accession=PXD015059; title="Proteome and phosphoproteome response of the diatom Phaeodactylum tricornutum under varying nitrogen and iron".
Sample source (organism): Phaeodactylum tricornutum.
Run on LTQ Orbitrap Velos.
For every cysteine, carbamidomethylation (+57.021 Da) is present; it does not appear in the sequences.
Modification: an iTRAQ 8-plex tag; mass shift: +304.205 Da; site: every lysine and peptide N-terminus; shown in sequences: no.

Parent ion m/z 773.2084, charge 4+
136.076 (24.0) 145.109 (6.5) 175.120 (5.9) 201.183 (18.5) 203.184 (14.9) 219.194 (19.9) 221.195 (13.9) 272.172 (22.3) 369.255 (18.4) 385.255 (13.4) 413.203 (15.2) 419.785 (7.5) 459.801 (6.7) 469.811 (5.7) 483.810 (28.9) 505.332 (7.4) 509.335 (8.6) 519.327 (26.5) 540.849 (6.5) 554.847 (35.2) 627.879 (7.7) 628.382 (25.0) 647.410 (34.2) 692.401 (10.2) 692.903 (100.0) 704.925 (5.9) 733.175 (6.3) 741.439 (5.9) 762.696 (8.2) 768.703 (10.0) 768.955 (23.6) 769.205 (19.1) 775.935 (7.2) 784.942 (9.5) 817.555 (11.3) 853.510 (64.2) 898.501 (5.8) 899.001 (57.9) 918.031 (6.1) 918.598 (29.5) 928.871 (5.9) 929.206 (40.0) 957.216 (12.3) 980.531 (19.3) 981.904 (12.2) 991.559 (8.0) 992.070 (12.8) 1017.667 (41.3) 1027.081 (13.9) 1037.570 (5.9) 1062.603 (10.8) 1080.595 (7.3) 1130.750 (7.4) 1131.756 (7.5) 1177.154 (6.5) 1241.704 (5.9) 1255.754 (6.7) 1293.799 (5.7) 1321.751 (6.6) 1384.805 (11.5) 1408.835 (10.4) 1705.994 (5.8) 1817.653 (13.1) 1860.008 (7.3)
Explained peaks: y1 at 175.120, y2 at 272.172, y3 at 385.255, y4 at 817.555, y5 at 918.598, y5++ at 459.801, y6 at 1017.667, y6++ at 509.335, y7 at 1130.750, y8 at 1293.799, y8++ at 647.410, y9 at 1408.835, y9++ at 704.925, y12 at 1705.994, y12++ at 853.510, y13++ at 918.031, y14++ at 991.559, y15++ at 1027.081, y16++ at 1062.603, y18++ at 1177.154, b1++ at 369.255, b2++ at 419.785, b3++ at 483.810, b4++ at 519.327, b5++ at 554.847, b6 at 1255.754, b6++ at 628.382, b7 at 1384.805, b7++ at 692.903, b8++ at 741.439, b9++ at 784.942, b11++ at 899.001, b12++ at 980.531, b9-H2O++ at 775.935, p-H2O++++ at 768.703, p-NH3++++ at 768.955, int. PSLD at 413.203, immonium Y at 136.076, p-NH3++++ iso1 at 769.205, y14++ iso1 at 992.070, y7 iso1 at 1131.756
Potential peptides:
  KTQAAFEPSLDYIVTKIPR (confidence 0.99)
PTMs: only the fixed ones
Formula: C121[13C]21H233N34[15N]3O38
Calculated monoisotopic mass: 3088.8053 Da
Error: -0.3 ppm
Matched intensity: 76%
Backbone bonds with an ion: 18 of 18
Observed mass: 3088.804 Da
Order taken from the database: none